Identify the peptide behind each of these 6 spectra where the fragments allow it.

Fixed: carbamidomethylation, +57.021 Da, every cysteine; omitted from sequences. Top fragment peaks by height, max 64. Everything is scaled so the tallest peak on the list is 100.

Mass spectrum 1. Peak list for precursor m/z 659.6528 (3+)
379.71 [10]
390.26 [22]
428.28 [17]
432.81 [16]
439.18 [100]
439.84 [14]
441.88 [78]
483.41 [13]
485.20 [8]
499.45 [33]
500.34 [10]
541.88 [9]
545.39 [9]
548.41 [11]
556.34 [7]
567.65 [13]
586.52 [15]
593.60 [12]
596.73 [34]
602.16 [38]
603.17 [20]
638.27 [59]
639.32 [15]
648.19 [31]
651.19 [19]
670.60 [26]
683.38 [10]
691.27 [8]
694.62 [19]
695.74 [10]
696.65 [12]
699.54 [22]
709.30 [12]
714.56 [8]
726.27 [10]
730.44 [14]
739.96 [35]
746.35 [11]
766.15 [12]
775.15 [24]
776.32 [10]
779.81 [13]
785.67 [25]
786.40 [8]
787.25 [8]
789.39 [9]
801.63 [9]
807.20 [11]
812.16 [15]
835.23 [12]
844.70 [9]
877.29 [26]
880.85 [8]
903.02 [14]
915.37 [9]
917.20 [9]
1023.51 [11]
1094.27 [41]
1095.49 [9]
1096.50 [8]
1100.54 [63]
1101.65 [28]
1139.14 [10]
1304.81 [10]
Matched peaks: 638.27 (y6), 709.30 (y7), 877.29 (y9), 439.18 (y9²⁺), 696.65 (y14²⁺), 739.96 (y15²⁺), 428.28 (b4), 499.45 (b5), 586.52 (b6), 1100.54 (b11), 670.60 (b14²⁺), 483.41 (y5-H3PO4), 541.88 (b11-H2O²⁺), 500.34 (b5 isotope), 639.32 (y6 isotope), 1101.65 (b11 isotope)
Sequence: LSQVASSQEGLPAAGPAS(ph)AR
Chance of being right: 99%
Other possibilities: -
Molecular formula: C79H134N25O32P
Calculated mass: 1975.9364 Da
Precursor error: +0.1 ppm
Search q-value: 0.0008

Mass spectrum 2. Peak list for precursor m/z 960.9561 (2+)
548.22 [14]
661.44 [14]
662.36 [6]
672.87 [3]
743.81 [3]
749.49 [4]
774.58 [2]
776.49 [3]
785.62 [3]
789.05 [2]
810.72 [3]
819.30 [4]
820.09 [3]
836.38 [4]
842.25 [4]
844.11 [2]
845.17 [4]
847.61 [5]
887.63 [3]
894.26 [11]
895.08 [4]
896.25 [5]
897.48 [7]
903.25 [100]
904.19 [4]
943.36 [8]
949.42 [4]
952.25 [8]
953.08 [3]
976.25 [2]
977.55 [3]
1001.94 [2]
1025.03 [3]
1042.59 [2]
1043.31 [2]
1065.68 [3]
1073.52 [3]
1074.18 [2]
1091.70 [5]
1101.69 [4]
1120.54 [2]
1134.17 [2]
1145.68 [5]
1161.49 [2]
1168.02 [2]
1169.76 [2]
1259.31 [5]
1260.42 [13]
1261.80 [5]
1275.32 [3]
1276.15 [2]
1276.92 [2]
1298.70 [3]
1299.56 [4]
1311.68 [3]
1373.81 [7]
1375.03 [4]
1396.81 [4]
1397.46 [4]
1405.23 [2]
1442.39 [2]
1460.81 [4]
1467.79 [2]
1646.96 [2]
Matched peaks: 548.22 (y5), 661.44 (y6), 776.49 (y7), 847.61 (y8), 1467.79 (y14), 749.49 (b8), 1145.68 (b12), 1260.42 (b13), 1373.81 (b14), 1460.81 (b15), 1161.49 (y12-H3PO4), 1298.70 (y13-H3PO4), 774.58 (b17-H3PO4²⁺)
Sequence: ALVGLAHSSS(ph)AADISNAEK
Chance of being right: 80%
Other possibilities: ALVGLAHSS(ph)SAADISNAEK (prob. 15%)
The peaks do not settle the modification site.

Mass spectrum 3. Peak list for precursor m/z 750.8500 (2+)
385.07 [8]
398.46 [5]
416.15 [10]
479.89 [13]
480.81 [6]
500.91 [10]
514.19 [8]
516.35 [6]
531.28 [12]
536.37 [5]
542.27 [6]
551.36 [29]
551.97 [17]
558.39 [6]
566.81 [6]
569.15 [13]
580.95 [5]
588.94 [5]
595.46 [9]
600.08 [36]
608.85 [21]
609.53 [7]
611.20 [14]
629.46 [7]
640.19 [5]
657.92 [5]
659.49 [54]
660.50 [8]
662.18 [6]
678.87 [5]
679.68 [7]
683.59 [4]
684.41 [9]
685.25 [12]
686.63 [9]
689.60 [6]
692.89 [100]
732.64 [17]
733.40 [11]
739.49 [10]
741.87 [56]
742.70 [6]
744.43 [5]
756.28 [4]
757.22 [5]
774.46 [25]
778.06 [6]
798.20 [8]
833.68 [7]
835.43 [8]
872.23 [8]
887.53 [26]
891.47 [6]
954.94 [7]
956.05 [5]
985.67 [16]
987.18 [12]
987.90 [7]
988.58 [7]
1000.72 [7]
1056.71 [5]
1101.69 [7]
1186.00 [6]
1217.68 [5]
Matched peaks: 514.19 (y4), 757.22 (y6), 985.67 (y8), 600.08 (y10²⁺), 516.35 (b5), 744.43 (b7), 416.15 (y4-H3PO4), 531.28 (y5-H3PO4), 659.49 (y6-H3PO4), 774.46 (y7-H3PO4), 887.53 (y8-H3PO4), 1000.72 (y9-H3PO4), 500.91 (y9-H3PO4²⁺), 1101.69 (y10-H3PO4), 551.36 (y10-H3PO4²⁺), 608.85 (y11-H3PO4²⁺), 385.07 (b4-H2O), 1056.71 (b10-H3PO4), 611.20 (y5-H2O or b6-H2O), 741.87 (parent-H2O²⁺), 660.50 (y6-H3PO4 isotope)
Sequence: SVDTLLDKDS(ph)ATR
Chance of being right: 55%
Other possibilities: SVDTLLDKDSAT(ph)R (prob. 40%)
The peaks do not settle the modification site.

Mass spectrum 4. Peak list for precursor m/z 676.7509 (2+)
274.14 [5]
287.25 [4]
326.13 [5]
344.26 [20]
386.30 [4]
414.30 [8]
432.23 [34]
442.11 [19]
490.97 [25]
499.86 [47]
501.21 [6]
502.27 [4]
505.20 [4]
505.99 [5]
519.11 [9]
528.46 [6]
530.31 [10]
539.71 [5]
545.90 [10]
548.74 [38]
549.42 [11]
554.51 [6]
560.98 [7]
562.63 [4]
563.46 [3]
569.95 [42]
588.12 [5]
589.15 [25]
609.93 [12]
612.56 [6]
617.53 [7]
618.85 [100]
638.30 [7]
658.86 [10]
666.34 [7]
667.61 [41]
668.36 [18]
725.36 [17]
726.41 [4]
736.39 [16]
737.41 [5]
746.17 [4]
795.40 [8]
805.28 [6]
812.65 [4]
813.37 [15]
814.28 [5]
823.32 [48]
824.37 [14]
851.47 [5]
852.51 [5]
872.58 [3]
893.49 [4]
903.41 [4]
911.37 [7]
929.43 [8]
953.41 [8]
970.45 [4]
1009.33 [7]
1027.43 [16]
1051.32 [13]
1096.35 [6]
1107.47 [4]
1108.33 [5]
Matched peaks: 442.11 (y4), 589.15 (y5), 736.39 (y6), 823.32 (y7), 970.45 (y8), 1027.43 (y9), 326.13 (b3), 530.31 (b5), 911.37 (b8), 287.25 (y3-H3PO4), 344.26 (y4-H3PO4), 638.30 (y6-H3PO4), 725.36 (y7-H3PO4), 805.28 (y7-H2O), 872.58 (y8-H3PO4), 953.41 (y8-NH3), 929.43 (y9-H3PO4), 1009.33 (y9-H2O), 1096.35 (y10-H3PO4), 548.74 (y10-H3PO4²⁺), 432.23 (b5-H3PO4), 519.11 (b6-H3PO4), 666.34 (b7-H3PO4), 746.17 (b7-H2O), 813.37 (b8-H3PO4), 1051.32 (b10-H3PO4), 1108.33 (b11-H3PO4), 667.61 (parent-H2O²⁺), 726.41 (y7-H3PO4 isotope), 737.41 (y6 isotope), 814.28 (b8-H3PO4 isotope), 824.37 (y7 isotope)
Sequence: TGS(ph)GFSFFGT(ph)GK
Chance of being right: 85%
Other possibilities: T(ph)GSGFSFFGT(ph)GK (prob. 10%)
The peaks do not settle the modification site.
Molecular formula: C55H79N13O23P2
Calculated mass: 1351.4887 Da
Precursor error: -1.1 ppm
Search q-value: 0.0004

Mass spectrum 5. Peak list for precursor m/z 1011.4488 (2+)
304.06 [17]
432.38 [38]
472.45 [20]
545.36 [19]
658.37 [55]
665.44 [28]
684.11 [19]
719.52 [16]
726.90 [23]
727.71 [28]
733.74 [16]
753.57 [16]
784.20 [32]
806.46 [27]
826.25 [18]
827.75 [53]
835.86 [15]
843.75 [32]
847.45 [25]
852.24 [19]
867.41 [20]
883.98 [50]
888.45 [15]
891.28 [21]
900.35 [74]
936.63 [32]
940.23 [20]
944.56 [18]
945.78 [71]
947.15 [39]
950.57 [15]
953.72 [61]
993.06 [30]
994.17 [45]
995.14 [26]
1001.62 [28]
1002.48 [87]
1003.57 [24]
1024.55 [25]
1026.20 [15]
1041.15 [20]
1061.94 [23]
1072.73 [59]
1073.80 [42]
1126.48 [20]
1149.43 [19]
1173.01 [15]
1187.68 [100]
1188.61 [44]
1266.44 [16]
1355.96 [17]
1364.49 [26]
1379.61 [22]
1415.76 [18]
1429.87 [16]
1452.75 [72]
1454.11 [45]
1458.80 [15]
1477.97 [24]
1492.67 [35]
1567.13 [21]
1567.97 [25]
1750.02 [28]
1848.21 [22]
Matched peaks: 304.06 (y2), 432.38 (y3), 545.36 (y4), 658.37 (y5), 843.75 (y7), 900.35 (y8), 1001.62 (y9), 1072.73 (y10), 1187.68 (y11), 1355.96 (y13), 1452.75 (y14), 726.90 (y14²⁺), 784.20 (y16²⁺), 867.41 (y17²⁺), 950.57 (b10), 1364.49 (b15), 472.45 (b6-H3PO4), 852.24 (b10-H3PO4), 1024.55 (b12-H3PO4), 1266.44 (b15-H3PO4), 1379.61 (b16-H3PO4), 1492.67 (b17-H3PO4), 1750.02 (b19-H3PO4), 1002.48 (parent-H2O²⁺), 1073.80 (y10 isotope), 1188.61 (y11 isotope)
Sequence: NSSS(ph)GGPPADATGGQLLQER
Chance of being right: 55%
Other possibilities: NS(ph)SSGGPPADATGGQLLQER (prob. 25%); NSS(ph)SGGPPADATGGQLLQER (prob. 15%)
The peaks do not settle the modification site.

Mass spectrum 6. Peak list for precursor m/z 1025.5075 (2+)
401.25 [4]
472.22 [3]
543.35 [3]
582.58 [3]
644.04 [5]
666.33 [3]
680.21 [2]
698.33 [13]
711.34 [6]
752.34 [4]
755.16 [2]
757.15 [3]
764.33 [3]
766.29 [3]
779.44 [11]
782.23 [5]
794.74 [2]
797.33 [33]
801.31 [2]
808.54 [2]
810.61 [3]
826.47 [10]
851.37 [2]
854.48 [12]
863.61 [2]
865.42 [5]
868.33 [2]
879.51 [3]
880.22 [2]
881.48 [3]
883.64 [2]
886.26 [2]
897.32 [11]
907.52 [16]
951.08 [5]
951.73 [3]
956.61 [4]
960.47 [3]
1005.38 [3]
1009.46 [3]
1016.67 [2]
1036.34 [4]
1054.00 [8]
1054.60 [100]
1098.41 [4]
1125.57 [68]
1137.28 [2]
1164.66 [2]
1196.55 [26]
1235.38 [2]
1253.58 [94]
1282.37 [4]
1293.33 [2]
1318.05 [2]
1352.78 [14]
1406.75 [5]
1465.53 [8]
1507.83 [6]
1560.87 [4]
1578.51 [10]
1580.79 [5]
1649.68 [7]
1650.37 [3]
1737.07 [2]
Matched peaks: 401.25 (y3), 472.22 (y4), 543.35 (y5), 757.15 (y7), 886.26 (y8), 1054.60 (y10), 1125.57 (y11), 1196.55 (y12), 1253.58 (y13), 1352.78 (y14), 1580.79 (y16), 698.33 (b7), 797.33 (b8), 854.48 (b9), 1164.66 (b13), 1406.75 (b15), 1507.83 (b16), 1578.51 (b17), 1649.68 (b18), 1737.07 (b19), 868.33 (y8-H2O), 956.61 (y10-H3PO4), 1036.34 (y10-H2O), 1098.41 (y12-H3PO4), 680.21 (b7-H2O), 779.44 (b8-H2O), 907.52 (b10-H2O), 1560.87 (b17-H2O), 826.47 (a9 or y17²⁺), 1016.67 (parent-H2O²⁺)
Sequence: AVDLADLVGAAPAELTAASS(ph)K
Chance of being right: 70%
Other possibilities: AVDLADLVGAAPAELTAAS(ph)SK (prob. 25%)
The peaks do not settle the modification site.

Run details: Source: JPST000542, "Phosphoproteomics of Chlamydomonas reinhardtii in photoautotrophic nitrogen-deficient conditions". Digest: trypsin. Instrument for these spectra: LTQ Orbitrap. Fragment masses are of low resolution, good to about 0.5 m/z.